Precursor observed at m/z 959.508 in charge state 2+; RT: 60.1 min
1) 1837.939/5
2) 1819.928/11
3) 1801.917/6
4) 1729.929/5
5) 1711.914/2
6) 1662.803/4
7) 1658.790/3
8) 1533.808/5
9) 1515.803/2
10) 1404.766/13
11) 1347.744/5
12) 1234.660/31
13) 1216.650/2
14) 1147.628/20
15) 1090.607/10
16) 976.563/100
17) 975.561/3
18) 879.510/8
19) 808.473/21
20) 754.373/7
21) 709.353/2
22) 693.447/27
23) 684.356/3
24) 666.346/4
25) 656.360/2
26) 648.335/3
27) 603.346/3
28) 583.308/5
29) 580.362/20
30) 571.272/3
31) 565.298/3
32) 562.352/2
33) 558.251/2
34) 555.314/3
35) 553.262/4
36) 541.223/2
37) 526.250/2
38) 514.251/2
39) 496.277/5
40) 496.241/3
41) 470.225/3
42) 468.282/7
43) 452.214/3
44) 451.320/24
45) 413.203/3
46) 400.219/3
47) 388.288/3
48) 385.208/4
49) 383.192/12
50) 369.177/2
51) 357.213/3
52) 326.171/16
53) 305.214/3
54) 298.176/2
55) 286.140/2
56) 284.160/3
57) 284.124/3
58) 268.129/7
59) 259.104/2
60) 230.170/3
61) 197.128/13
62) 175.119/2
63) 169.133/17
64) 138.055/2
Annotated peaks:
- y1, 451.320
- y2, 580.362
- y3, 693.447
- y4, 808.473
- y5, 879.510
- y6, 976.563
- y7, 1090.607
- y8, 1147.628
- y9, 1234.660
- y10, 1347.744
- y11, 1404.766
- y12, 1533.808
- y14, 1729.929
- b3, 286.140
- b4, 385.208
- b5, 514.251
- b6, 571.272
- b7, 684.356
- y2-H2O, 562.352
- y9-H2O, 1216.650
- y12-H2O, 1515.803
- y14-H2O, 1711.914
- b3-H2O, 268.129
- b5-H2O, 496.241
- b6-H2O, 553.262
- b7-H2O, 666.346
- a4, 357.213
- a7, 656.360
- PV-CO internal, 169.133
- PV internal, 197.128
- SGN internal, 259.104
- PAD internal, 284.124
- SPV internal, 284.160
- PVE internal, 326.171
- PVEG internal, 383.192
- SPVE internal, 413.203
- PVEGL internal, 496.277
- PADLE internal, 526.250
- PVEGLS internal, 583.308
- cleaved tag, 305.214
Candidate sequences: {"TSPVEGLSGNPADLEK[TMTpro]": 0.99}
Chemical formula: C76[13C]7H137N19[15N]2O30
Monoisotopic mass: 1917.0016 Da
Matched intensity: 83%
Backbone bonds with an ion: 14 of 15
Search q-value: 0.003

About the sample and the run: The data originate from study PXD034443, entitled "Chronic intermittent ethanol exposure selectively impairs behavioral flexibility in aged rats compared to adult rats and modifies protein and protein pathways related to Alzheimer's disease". The sample comes from Rattus norvegicus. Cleaved with trypsin. Instrument: Q Exactive HF.